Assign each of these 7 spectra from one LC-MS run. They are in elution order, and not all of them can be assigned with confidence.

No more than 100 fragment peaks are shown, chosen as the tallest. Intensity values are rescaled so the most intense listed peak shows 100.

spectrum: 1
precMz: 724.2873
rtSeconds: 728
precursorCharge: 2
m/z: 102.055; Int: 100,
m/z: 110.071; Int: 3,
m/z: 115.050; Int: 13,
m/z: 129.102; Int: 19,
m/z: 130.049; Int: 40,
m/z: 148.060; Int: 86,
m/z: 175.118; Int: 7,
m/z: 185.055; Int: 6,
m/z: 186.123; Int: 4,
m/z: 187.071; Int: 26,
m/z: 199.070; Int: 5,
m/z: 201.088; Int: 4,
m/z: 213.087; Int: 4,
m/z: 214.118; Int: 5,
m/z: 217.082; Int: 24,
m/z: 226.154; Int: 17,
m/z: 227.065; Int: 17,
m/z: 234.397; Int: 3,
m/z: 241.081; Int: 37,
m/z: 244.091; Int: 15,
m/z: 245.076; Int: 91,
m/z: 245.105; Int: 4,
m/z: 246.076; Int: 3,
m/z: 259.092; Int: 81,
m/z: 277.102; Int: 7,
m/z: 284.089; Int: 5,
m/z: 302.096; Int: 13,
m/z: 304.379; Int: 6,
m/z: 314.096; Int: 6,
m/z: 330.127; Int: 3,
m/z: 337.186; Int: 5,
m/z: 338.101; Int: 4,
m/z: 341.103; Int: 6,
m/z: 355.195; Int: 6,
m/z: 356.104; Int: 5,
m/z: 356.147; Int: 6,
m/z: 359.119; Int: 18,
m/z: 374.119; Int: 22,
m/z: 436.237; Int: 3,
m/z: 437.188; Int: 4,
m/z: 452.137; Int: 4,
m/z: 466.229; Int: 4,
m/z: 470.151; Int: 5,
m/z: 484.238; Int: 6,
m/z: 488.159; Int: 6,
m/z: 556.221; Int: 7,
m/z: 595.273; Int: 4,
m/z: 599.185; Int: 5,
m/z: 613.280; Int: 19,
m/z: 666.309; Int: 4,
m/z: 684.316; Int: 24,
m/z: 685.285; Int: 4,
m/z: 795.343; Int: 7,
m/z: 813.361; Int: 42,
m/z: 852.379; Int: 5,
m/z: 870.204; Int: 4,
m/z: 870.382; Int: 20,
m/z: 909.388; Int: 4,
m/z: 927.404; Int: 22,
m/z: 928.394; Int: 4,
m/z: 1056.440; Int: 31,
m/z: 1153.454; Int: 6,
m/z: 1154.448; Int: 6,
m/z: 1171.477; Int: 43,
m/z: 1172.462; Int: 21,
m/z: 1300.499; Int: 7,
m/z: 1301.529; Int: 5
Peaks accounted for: -
Rank 1: not identified

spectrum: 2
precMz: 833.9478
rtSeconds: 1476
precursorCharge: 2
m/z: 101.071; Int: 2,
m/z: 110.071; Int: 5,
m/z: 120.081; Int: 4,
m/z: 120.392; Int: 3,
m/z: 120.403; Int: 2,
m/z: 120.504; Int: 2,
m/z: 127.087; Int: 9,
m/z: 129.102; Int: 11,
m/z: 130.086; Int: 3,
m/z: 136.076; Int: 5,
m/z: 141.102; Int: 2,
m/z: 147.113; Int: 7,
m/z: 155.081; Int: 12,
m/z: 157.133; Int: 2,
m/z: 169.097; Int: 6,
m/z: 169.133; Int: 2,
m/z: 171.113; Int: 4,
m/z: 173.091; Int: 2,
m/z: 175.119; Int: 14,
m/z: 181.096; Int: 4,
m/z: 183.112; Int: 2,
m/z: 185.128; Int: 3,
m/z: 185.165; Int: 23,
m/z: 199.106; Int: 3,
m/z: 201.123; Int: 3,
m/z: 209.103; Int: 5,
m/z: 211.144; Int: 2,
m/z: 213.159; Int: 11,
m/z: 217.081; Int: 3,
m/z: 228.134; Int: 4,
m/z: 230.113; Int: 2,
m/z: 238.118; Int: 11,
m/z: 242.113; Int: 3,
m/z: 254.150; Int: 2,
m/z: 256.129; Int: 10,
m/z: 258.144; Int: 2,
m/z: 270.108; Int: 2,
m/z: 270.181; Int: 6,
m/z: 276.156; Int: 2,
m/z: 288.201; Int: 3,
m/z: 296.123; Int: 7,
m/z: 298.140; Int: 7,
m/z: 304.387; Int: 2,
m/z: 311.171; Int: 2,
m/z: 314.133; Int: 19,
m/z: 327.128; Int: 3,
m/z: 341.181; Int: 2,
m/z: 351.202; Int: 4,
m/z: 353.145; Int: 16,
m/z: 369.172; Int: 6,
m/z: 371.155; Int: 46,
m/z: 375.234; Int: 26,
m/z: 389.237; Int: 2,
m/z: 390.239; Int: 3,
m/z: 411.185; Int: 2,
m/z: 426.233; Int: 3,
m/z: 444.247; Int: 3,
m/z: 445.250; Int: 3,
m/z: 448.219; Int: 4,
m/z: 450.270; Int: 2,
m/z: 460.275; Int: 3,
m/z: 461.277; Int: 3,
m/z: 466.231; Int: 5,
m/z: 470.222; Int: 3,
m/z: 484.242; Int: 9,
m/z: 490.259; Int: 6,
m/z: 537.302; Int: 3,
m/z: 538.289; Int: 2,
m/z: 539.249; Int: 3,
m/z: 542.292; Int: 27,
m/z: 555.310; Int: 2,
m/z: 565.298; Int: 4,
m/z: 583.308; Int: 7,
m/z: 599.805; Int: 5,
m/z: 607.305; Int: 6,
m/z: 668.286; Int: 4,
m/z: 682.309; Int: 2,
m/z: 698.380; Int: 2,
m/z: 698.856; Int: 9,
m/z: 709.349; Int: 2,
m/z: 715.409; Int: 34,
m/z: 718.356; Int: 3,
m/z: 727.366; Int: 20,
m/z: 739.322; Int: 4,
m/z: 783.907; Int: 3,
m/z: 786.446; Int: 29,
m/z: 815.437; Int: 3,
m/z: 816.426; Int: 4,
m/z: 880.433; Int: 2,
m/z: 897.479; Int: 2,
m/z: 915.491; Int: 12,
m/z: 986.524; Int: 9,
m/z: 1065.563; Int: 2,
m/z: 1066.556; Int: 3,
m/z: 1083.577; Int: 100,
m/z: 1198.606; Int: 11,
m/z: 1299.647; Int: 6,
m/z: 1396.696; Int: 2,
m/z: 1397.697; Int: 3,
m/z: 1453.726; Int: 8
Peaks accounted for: 1083.577 y10, 371.155 int GPTD, 715.409 y6, 786.446 y7, 542.292 y10 2+, 375.234 y3, 185.165 a2, 727.366 y14 2+, 314.133 int PTD, 175.119 y1, 155.081 int GP, 915.491 y8, 213.159 b2, 238.118 int GPT-H2O, 1198.606 y11, 256.129 int GPT, 986.524 y9, 127.087 int GP-CO, 698.856 y13 2+, 1453.726 y14, 583.308 b6, 298.140 int PAE, 296.123 int PTD-H2O, 490.259 y4, 169.097 int PA, 270.181 b3, 1299.647 y12, 466.231 int PAEAP, 599.805 y11 2+, 171.113 int LG, 565.298 b6-H2O, 181.096 int PT-H2O, 199.106 int PT, 783.907 y15 2+, 1066.556 y10-NH3, 426.233 int EAPK, 288.201 y2, 718.356 y14-H2O 2+, 444.247 int KDSL, 217.081 int TD, 1397.697 y13 13C, 201.123 int SL, 183.112 int SL-H2O, 141.102 int PA-CO, 1065.563 y10-H2O, 555.310 a6, 1396.696 y13, 411.185 int PTDP, 698.380 y6-NH3, 880.433 b9, 450.270 b5-H2O, 341.181 int PKD, 897.479 y8-H2O
Rank 1: VLGPTDPAEAPKDSLR picked at isotope +1
Estimated confidence: 99%

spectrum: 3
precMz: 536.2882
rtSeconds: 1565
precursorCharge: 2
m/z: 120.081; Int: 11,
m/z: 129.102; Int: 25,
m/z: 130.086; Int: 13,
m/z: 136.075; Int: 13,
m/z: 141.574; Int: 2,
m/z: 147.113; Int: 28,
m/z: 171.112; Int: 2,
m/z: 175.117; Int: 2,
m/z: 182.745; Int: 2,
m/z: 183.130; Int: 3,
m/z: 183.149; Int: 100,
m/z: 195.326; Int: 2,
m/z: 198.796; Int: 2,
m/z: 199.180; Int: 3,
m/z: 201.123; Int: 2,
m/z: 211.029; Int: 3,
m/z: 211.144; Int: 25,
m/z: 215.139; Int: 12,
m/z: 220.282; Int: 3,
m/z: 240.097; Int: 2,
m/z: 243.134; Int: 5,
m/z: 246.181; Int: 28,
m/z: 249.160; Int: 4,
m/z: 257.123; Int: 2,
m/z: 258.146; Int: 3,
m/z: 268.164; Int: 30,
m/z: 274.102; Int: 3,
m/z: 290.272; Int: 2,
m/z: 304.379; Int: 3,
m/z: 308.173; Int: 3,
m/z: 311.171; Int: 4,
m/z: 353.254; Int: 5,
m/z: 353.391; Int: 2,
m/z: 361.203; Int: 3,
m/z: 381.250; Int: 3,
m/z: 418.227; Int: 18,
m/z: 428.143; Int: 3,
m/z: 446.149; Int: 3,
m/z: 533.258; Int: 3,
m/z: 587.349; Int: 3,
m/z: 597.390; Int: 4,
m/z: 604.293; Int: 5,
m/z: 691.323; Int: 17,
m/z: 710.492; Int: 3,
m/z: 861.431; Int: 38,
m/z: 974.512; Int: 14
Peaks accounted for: 183.149 a2, 861.431 y9, 268.164 b3, 147.113 y1, 246.181 y2, 129.102 y1-H2O, 211.144 b2, 418.227 y4, 691.323 y7, 974.512 y10, 130.086 y1-NH3, 353.254 a4, 604.293 y6, 381.250 b4, 533.258 y5, 274.102 int SAD, 258.146 int GLS, 361.203 y3, 171.112 int LG, 201.123 int LS
Rank 1: PLGLSADGDVK
Estimated confidence: 99%

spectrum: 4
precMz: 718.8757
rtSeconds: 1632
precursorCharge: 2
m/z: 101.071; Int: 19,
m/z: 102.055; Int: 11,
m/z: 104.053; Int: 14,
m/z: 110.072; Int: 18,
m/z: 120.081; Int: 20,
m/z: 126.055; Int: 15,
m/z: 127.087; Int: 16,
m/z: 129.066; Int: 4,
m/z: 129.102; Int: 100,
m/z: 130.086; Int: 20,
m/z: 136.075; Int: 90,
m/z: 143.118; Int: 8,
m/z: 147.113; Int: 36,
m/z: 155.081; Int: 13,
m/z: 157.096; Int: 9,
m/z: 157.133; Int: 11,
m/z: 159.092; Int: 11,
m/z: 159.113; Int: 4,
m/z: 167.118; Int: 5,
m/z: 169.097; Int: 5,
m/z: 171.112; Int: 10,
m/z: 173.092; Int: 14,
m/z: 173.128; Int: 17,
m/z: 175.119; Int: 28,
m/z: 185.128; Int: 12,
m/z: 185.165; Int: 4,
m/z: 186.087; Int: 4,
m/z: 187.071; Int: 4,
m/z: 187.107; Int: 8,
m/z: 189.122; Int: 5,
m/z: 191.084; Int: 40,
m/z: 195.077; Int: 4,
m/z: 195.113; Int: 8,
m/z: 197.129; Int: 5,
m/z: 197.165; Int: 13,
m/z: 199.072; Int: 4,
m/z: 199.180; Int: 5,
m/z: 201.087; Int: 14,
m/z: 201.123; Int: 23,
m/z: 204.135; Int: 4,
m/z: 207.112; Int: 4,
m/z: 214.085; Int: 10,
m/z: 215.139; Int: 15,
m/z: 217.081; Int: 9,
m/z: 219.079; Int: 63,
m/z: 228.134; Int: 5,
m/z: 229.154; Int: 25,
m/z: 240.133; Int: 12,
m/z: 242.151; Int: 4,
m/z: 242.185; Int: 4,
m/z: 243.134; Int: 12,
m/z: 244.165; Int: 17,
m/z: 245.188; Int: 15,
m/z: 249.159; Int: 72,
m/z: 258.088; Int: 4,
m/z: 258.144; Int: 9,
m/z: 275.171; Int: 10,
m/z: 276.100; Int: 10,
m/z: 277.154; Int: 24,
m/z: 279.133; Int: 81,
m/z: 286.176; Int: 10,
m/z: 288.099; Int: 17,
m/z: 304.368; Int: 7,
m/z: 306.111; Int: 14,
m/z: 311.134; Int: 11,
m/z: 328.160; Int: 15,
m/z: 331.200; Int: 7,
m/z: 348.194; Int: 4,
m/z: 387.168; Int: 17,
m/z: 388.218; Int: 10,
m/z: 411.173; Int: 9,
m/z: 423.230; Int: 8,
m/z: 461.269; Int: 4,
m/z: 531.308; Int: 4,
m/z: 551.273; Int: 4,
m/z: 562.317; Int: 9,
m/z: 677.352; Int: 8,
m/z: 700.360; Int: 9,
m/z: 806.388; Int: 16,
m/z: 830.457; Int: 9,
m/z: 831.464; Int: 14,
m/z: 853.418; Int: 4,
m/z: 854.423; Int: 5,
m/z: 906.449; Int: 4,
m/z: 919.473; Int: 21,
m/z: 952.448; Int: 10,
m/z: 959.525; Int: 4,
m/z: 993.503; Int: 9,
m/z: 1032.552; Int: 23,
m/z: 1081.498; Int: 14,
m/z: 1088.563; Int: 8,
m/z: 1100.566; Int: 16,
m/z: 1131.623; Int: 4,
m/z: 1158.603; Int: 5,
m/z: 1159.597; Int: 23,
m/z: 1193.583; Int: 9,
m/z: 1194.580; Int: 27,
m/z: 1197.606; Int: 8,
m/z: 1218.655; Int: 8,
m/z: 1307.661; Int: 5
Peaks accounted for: 129.102 y1-H2O, 219.079 b2, 191.084 a2, 147.113 y1, 1032.552 y9, 919.473 y8, 130.086 y1-NH3, 101.071 imm. Q, 387.168 b4-H2O, 288.099 b3-H2O, 806.388 y7, 306.111 b3, 104.053 imm. M, 155.081 b2-CH4SO, 102.055 imm. E, 275.171 y2, 562.317 y5, 258.144 y2-NH3, 677.352 y6, 1218.655 y11, 1131.623 y10, 461.269 y4
Rank 1: M[Oxidation]ASVLIEDTSVQK
Estimated confidence: 90%

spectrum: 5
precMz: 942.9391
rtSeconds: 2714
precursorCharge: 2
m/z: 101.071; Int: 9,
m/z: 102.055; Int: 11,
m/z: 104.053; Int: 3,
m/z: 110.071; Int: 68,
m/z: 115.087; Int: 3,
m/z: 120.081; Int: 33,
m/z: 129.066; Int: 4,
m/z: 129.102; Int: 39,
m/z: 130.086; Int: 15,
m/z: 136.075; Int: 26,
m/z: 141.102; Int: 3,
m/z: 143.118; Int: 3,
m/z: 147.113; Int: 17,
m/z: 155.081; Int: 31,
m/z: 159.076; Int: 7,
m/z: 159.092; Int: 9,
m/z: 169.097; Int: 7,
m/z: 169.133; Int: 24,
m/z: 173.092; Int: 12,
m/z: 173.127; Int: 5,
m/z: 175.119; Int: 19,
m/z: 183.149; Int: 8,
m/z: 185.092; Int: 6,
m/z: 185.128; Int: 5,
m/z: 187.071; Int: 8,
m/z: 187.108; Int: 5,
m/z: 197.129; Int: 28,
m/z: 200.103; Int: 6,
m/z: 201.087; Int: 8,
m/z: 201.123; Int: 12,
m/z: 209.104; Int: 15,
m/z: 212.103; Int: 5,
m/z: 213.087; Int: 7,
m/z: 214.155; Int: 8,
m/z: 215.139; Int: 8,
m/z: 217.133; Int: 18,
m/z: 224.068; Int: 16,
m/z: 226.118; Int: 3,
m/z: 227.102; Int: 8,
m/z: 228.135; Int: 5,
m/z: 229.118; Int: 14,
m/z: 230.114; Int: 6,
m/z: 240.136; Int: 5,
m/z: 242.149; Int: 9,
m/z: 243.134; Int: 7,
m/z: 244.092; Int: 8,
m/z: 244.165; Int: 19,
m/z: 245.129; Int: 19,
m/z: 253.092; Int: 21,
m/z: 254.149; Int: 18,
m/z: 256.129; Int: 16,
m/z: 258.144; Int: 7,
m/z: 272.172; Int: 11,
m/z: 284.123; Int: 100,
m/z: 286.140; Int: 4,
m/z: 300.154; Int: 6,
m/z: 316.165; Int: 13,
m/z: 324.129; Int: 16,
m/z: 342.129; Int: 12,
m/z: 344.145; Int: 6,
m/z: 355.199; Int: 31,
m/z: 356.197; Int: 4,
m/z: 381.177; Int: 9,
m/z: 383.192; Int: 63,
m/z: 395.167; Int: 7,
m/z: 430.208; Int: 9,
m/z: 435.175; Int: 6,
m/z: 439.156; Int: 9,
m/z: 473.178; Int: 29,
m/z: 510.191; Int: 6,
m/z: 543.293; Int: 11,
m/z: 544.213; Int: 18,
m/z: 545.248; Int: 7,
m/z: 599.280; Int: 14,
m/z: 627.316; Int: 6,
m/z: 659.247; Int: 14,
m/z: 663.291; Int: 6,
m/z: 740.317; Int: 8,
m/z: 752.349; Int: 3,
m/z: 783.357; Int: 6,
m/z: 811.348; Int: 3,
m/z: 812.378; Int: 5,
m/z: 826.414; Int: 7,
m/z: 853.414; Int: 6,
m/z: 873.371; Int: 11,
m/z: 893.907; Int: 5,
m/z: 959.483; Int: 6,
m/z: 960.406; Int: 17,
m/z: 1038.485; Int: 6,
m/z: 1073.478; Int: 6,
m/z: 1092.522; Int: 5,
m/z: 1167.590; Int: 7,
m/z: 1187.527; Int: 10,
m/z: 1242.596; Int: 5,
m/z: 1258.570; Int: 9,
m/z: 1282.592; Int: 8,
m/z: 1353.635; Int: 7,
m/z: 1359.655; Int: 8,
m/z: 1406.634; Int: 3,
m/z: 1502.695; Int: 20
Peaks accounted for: 284.123 int PGE, 110.071 imm. H, 383.192 b4, 120.081 imm. F, 355.199 a4, 473.178 y4, 197.129 b2, 169.133 a2, 1502.695 y14, 544.213 y5, 254.149 b3, 960.406 y9, 324.129 int DAH, 659.247 y6, 599.280 int PGEPFA, 316.165 int PFA, 102.055 imm. E, 543.293 int PFANL, 873.371 y8, 1187.527 y11, 430.208 int PFAN, 1258.570 y12, 381.177 int PGEP, 439.156 int DAHD, 395.167 int AHDA, 1073.478 y10, 300.154 int LDA, 627.316 b6, 812.378 b8, 104.053 imm. M
Rank 1: VPGEPFANLSTLDAHDAM
Estimated confidence: 99%

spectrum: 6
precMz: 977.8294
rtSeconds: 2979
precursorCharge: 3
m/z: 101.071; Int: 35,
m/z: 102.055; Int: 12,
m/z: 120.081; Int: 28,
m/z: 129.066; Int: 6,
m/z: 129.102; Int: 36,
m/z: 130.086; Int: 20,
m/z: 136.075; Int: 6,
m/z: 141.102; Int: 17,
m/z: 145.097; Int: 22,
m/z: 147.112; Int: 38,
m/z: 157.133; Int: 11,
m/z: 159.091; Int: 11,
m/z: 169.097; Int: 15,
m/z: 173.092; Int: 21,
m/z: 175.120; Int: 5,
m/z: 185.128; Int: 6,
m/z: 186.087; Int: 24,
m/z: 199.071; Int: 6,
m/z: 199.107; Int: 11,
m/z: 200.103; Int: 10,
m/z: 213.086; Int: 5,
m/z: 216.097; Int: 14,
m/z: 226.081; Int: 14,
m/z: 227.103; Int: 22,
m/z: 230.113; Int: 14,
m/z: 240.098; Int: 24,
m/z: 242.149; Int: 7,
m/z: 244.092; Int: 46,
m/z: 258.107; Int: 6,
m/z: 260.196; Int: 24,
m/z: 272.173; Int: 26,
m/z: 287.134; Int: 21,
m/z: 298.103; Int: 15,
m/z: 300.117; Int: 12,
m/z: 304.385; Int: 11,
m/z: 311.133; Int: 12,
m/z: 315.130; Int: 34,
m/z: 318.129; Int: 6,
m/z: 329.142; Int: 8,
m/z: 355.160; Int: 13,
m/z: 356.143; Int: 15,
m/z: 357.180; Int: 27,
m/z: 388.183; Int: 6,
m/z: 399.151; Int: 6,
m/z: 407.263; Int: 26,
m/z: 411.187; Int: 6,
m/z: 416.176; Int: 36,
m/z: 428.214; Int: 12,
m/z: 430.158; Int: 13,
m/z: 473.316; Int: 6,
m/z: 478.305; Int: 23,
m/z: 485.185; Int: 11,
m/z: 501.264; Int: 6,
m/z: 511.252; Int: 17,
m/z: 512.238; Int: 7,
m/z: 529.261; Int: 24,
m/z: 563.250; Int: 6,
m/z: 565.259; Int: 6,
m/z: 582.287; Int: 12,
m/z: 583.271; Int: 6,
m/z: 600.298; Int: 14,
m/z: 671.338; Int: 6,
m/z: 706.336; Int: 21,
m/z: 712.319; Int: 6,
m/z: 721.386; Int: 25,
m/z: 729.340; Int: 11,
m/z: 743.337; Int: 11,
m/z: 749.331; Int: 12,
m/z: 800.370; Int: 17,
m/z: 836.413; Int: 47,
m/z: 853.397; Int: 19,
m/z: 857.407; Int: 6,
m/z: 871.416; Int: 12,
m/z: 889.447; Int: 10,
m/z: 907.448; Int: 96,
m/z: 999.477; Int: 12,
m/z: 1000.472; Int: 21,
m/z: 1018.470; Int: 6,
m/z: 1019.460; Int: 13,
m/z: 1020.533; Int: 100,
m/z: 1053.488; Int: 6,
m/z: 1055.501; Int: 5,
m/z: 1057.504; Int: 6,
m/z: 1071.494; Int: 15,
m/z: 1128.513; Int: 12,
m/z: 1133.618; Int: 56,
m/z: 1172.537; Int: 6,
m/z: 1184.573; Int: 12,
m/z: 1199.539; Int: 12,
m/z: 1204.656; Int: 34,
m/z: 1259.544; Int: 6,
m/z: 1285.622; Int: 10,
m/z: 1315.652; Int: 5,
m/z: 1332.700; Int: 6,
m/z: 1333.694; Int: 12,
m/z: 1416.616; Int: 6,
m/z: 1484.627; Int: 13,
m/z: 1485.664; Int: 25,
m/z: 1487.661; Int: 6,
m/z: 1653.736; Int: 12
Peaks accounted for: 1020.533 y9, 907.448 y8, 1133.618 y10, 836.413 y7, 244.092 int NE, 147.112 y1, 416.176 b4, 129.102 y1-H2O, 101.071 imm. Q, 315.130 int ANE, 1204.656 y11, 120.081 imm. F, 407.263 y3, 721.386 y6, 260.196 y2, 529.261 b5, 240.098 int QE-H2O, 186.087 int AN, 478.305 y4, 145.097 a2, 173.092 b2, 287.134 b3, 130.086 y1-NH3, 511.252 b5-H2O, 800.370 b8, 226.081 int NE-H2O, 216.097 int NE-CO, 600.298 b6, 230.113 int QE-CO, 430.158 int AN[Deamidated]NE, 428.214 int ANEL, 102.055 imm. E, 311.133 int EQA-H2O, 582.287 b6-H2O, 157.133 int LA-CO, 729.340 b7, 1285.622 b12, 200.103 int QA, 329.142 int EQA, 512.238 b5-NH3, 185.128 int LA, 1172.537 b11, 583.271 b6-NH3, 258.107 int QE, 399.151 b4-NH3, 712.319 b7-NH3, 1332.700 y12, 501.264 a5, 388.183 a4, 1057.504 b10
Rank 1: TANELAEAKEDLGQEQAILAN[Deamidated]NEAFLK
Estimated confidence: 98%

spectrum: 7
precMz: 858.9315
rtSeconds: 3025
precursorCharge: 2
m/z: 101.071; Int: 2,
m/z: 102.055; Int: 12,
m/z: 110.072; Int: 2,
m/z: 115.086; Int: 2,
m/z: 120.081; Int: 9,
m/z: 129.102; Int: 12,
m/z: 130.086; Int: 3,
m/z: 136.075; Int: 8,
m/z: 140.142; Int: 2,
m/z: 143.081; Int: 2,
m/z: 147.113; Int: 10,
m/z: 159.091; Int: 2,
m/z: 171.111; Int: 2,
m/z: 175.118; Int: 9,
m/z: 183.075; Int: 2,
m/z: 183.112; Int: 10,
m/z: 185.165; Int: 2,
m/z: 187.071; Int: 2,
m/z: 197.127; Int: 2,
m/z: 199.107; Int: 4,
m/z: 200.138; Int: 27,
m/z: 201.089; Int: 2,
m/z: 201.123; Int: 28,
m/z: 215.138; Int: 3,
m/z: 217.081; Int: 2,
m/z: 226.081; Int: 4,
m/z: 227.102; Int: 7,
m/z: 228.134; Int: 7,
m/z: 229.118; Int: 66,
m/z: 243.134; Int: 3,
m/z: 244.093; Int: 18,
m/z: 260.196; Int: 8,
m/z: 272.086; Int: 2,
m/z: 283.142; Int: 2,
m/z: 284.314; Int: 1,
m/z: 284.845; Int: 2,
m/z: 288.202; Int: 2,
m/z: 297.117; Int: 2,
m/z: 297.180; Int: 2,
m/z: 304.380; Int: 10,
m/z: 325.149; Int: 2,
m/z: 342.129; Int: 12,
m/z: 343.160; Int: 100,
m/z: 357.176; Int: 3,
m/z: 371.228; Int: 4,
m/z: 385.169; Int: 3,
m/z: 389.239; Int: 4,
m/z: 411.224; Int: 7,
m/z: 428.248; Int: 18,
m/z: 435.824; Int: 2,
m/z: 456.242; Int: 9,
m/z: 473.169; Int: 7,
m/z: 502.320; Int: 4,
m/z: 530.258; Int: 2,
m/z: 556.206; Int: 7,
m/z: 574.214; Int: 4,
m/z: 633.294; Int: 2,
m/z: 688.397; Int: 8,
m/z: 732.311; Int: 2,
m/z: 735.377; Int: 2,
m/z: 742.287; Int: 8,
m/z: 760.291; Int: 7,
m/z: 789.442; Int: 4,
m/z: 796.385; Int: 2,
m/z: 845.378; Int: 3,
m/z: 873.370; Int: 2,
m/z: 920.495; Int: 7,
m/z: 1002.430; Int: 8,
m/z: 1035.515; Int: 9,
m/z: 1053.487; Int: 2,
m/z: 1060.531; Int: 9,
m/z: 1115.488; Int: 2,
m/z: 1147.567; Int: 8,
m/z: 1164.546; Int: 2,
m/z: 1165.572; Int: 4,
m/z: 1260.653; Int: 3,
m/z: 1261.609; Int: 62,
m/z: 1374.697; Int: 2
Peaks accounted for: -
Rank 1: unidentified

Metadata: This sample is of Prorocentrum donghaiense origin. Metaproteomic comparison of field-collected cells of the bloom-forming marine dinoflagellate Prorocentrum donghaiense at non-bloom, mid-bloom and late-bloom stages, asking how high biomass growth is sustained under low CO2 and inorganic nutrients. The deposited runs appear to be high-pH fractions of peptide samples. Sample conditions: material: cells (field phytoplankton); setting: coastal sea, dinoflagellate bloom area; extract: tryptic peptides, high-pH reversed-phase fraction. Proteins were proteolysed with trypsin. The fragmentation method was HCD, and the measurements were made on Q Exactive HF.